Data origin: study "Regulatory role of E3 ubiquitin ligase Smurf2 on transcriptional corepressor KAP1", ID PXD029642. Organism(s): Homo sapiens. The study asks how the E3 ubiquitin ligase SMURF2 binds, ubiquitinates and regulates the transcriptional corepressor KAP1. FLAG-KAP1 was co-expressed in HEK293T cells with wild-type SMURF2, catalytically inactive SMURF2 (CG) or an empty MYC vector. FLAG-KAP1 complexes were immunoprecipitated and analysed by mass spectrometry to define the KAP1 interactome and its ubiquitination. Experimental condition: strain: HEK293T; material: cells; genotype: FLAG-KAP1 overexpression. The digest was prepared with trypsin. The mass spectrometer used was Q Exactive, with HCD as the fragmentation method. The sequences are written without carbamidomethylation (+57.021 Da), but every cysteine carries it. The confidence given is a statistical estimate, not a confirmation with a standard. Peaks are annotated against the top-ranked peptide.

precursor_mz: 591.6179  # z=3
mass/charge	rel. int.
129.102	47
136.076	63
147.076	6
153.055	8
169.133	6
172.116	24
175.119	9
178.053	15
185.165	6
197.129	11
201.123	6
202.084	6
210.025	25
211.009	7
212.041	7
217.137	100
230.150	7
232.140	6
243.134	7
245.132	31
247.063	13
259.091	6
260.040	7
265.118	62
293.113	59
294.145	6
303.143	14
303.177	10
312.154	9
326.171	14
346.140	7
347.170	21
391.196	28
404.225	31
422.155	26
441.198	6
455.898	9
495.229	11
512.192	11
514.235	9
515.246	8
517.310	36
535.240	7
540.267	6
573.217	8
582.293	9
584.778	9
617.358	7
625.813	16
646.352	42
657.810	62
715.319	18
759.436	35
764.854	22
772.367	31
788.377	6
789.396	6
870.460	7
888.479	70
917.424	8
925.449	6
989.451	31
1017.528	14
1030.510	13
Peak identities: 147.076 -> y1 +Q, 294.145 -> y2 +F, 989.451 -> y8, 495.229 -> y8²⁺, 657.810 -> y11²⁺ +PVE, 715.319 -> y12²⁺ +D, 764.854 -> y13²⁺ +V, 245.132 -> b2 +MI, 925.449 -> y8-CH4SO, 625.813 -> y11-CH4SO²⁺, 217.137 -> a2, 312.154 -> internal VDP, 326.171 -> internal PVE, 441.198 -> internal DPVE
Top hit: MIVDPVEPHGEM[Oxidation]KFQ
Confidence: 0.60
Other candidates: MIVDPVEPH[Oxidation]GEMKFQ, 0.10
Same sequence; the site is what is uncertain.
Measured neutral mass: 1771.832 Da